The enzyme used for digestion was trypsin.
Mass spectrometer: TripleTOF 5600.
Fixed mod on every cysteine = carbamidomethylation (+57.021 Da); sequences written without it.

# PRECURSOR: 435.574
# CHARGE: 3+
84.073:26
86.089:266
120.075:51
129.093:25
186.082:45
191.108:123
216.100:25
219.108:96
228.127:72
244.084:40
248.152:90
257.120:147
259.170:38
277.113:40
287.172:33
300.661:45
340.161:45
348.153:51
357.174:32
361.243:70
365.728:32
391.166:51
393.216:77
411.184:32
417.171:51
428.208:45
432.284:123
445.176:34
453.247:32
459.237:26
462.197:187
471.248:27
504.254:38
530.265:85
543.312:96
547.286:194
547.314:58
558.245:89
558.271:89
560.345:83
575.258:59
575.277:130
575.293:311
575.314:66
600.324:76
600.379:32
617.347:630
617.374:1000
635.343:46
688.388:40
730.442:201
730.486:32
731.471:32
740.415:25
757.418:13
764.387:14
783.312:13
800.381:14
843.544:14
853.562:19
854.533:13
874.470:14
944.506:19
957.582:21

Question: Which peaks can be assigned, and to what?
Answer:
- 348.153: b3
- 361.243: y3
- 365.728: y7(2+)
- 432.284: y4
- 445.176: b4-NH3
- 462.197: b4
- 543.312: y5-NH3
- 547.286: a5
- 558.245: b5-NH3
- 560.345: y5
- 575.277: b5
- 600.324: y6-NH3
- 617.347: y11(2+)
- 730.442: y7
- 843.544: y8
- 957.582: y9

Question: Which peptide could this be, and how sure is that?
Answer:
1. AFENLLGQALTK, 99%

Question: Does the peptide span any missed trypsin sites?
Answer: The peptide contains none.

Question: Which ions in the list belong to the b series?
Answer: b3, b4 and b5.